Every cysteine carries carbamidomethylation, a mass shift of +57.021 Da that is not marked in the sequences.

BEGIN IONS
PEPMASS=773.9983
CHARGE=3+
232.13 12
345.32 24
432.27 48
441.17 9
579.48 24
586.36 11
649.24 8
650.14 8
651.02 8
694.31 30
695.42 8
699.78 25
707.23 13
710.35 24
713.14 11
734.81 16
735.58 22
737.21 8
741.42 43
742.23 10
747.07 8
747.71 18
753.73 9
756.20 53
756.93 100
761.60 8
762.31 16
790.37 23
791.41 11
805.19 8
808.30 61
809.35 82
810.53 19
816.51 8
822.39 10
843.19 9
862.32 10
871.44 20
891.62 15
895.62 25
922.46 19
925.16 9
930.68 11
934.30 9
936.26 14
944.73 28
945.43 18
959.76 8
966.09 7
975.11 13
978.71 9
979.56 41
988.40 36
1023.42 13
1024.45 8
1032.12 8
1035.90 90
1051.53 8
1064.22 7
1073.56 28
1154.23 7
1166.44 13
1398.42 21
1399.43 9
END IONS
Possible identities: {"ASVNS(+79.97)PTASQMDELDDFSIGR": 0.85, "AS(+79.97)VNSPTASQMDELDDFSIGR": 0.15}
Modifications: phosphorylation on S5
Calculated monoisotopic mass: 2318.9726 Da
Error: +0.2 ppm
Cleavages seen: 17 of 20
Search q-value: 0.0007
Precursor neutral mass: 2318.973 Da
Residues whose order the peaks leave open: A1-V3, S9-Q10
Annotated peaks, assuming the first:
- y2, 232.13
- y3, 345.32
- y4, 432.27
- b5-H3PO4, 441.17
- b12-H3PO4++, 586.36
- y11++, 649.24
- y6, 694.31
- y6 iso1, 695.42
- b13++, 699.78
- b14-H3PO4++, 707.23
- b8-H3PO4, 710.35
- b7, 737.21
- precursor-H3PO4+++, 741.42
- b14++, 756.20
- y13++, 756.93
- b8-H2O, 790.37
- b8, 808.30
- y7, 809.35
- y7 iso1, 810.53
- b16-H3PO4++, 822.39
- y15++, 843.19
- b16-H2O++, 862.32
- b16++, 871.44
- y16++, 891.62
- y8, 922.46
- b17++, 944.73
- y17-H2O++, 966.09
- y17++, 975.11
- b18-H2O++, 979.56
- b18++, 988.40
- b10, 1023.42
- y18++, 1032.12
- b19-H2O++, 1035.90
- y9, 1051.53
- b20++, 1073.56
- y10, 1166.44
- b13, 1398.42
- b13 iso1, 1399.43

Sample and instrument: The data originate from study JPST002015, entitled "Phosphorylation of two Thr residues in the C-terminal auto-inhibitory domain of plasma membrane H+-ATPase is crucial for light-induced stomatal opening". Taxonomy: Arabidopsis thaliana. Sample conditions: material: guard cell protoplasts; extract: phosphopeptides (HAMMOC enrichment). The digest was prepared with trypsin. Acquisition instrument: LTQ Orbitrap. The fragment scans are low resolution (about ±0.5 m/z).